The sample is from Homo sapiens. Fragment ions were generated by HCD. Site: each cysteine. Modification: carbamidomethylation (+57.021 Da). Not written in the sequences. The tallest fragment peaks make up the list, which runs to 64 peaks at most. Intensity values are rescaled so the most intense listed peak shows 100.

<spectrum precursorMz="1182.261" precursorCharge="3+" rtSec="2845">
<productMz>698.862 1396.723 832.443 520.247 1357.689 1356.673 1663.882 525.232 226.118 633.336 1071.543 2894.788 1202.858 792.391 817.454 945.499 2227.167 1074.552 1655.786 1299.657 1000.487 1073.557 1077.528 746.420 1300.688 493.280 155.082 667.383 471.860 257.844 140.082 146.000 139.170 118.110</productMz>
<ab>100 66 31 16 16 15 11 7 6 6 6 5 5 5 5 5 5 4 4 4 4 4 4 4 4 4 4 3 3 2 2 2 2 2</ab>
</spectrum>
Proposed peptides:
- KTITEAGPSWGDLPDSPQPGLPPEQQALLGSGGSR via the M+1 peak, probability 55%
- KTITEAGPSWGDLPDSPQ(deam)PGLPPEQQALLGSGGSR, probability 30%
Explained peaks for the leading candidate:
int(GP) 155.082
int(PQ) 226.118
int(PQPGL) 493.280
y6 520.247
int(PDSPQ) 525.232
y7 633.336
y14(2+) 698.862
y8 746.420
y9 817.454
y17(2+) 832.443
y10 945.499
b10 1071.543
y11 1073.557
b21(2+) 1074.552
y13 1299.657
b13 1356.673
b13 iso1 1357.689
y14 1396.723
b16 1655.786
y17 1663.882